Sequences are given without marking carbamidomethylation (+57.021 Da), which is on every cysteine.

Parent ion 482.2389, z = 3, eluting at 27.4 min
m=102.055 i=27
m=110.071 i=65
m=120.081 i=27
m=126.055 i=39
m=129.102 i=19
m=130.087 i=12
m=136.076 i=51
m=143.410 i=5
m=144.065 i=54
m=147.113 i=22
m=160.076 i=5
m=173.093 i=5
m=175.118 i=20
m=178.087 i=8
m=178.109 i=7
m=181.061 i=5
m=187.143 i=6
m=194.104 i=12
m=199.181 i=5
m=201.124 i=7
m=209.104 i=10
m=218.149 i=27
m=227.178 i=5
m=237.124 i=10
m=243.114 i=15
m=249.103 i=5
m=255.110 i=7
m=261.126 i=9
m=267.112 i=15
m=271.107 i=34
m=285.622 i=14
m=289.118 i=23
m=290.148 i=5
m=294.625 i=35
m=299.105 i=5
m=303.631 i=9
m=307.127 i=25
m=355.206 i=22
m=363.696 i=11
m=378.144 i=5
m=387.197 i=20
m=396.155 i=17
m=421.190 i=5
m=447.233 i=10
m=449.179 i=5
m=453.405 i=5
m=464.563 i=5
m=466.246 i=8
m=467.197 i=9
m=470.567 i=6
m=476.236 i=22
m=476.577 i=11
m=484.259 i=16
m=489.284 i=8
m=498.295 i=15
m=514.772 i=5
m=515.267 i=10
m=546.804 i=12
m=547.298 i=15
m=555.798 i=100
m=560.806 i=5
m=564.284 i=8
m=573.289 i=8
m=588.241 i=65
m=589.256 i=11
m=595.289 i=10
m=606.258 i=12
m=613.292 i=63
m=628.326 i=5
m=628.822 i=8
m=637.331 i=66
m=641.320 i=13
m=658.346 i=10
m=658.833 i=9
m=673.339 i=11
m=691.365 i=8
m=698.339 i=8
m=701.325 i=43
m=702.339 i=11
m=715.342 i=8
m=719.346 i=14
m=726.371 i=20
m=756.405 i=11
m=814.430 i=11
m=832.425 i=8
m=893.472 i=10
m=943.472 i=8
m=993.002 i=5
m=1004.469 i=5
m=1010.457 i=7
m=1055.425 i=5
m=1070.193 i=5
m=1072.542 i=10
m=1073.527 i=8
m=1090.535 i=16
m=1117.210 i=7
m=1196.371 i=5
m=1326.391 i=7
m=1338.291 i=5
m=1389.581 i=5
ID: [Acetyl]-EYDRLLEEHAK
Confidence: secure
Molecular formula: C63H97N17O22 | Theoretical neutral mass: 1443.6994 Da | Intensity explained: 60% | From protein: B-cell receptor-associated protein 31 (BCAP31, P51572) | Protein positions: 222-232 | Taxon: Homo sapiens | Observed mass: 1443.695 Da | Residues the ladder does not order: D3-R4
Interpreted peaks:
102.055  Imm-E
110.071  Imm-H
129.102  y1-H2O
130.087  y1-NH3
136.076  Imm-Y
144.065  a1
147.113  y1
178.109  y3++
199.181  int(LL-CO)
201.124  y2-NH3
209.104  int(HA)
218.149  y2
227.178  int(LL)
267.112  int(EH)
294.625  b4-H2O++
303.631  b4++
307.127  a2
355.206  y3
363.696  y6++
378.144  int(EEH-H2O)
396.155  int(EEH)
466.246  y4-H2O
476.236  p-H2O+++
484.259  y4
489.284  y8-H2O++
546.804  y9-H2O++
555.798  y9++
588.241  b4-H2O
595.289  y5-H2O
606.258  b4
613.292  y5
628.326  y10-H2O++
628.822  y10-NH3++
637.331  y10++
701.325  b5-H2O
719.346  b5
726.371  y6
832.425  b6

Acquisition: Sampled organism(s): Homo sapiens. The sample was digested using trypsin. The peptide ions were fragmented by HCD.